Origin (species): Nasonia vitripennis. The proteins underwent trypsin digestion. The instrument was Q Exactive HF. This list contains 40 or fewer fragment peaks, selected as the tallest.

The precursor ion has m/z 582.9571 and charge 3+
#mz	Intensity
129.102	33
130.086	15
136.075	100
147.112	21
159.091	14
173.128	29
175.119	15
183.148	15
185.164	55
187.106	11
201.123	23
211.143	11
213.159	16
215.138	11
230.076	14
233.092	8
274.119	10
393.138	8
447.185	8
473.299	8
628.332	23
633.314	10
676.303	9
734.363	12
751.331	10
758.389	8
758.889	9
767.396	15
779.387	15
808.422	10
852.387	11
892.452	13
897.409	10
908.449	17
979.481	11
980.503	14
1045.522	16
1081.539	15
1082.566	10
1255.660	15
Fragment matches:
129.102  y1-H2O
130.086  y1-NH3
136.075  Y immonium
147.112  y1
393.138  b3
628.332  y10^2
1045.522  y8
1255.660  y10
Candidate sequences:
  YNDVPLTYDKDIYK - 0.90
Mods: none
Precursor mass error: -1.0 ppm
Intensity explained: 34%
Bond coverage: 4 of 13
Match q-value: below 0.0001
Protein match: Glutamate--cysteine ligase (100121797, A0A7M7G6R7)
Location: 346-359
Organism: Nasonia vitripennis
Observed mass: 1745.849 Da
Residues whose order the peaks leave open: Y1-D3, P5-L6, T7-Y13